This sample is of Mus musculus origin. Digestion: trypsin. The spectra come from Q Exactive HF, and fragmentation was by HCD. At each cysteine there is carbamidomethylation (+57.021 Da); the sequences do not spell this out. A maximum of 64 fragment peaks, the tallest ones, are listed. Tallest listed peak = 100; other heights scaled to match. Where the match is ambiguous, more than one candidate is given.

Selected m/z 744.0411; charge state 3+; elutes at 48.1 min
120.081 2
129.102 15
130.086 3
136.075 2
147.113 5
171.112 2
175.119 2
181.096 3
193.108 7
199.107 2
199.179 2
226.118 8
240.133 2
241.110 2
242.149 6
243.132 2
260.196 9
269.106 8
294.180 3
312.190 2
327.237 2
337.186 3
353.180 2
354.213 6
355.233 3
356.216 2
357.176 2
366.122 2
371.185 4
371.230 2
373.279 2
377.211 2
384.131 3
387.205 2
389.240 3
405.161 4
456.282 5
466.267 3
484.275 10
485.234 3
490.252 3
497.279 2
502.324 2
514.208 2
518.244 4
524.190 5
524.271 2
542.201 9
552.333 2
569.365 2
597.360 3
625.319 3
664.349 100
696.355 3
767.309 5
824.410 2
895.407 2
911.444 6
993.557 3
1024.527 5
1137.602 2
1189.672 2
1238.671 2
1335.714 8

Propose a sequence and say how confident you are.
HMN[+0.9840]SAPQKPTLLSQATFTEK
Conf.: confident, 99%

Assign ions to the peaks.
immonium F: 120.081
y1-H2O: 129.102
y1-NH3: 130.086
y1: 147.113
a2: 241.110
b2: 269.106
PTL-H2O internal: 294.180
PTL internal: 312.190
PQK internal: 354.213
b3-H2O: 366.122
b3: 384.131
a5: 514.208
b5-H2O: 524.190
y4: 524.271
b5: 542.201
y5: 625.319
y6: 696.355
b7: 767.309
y7: 824.410
b8: 895.407
y8: 911.444
y9: 1024.527
y10: 1137.602
y11: 1238.671
y12: 1335.714

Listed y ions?
y1, y4, y5, y6, y7, y8, y9, y10, y11 and y12.

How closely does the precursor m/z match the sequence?
The deviation from the calculated m/z of 744.0439 is -3.8 ppm.

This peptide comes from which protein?
Nuclear pore complex protein Nup107 (Nup107, Q8BH74), residues 767 to 786.

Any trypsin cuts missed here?
Count: 0.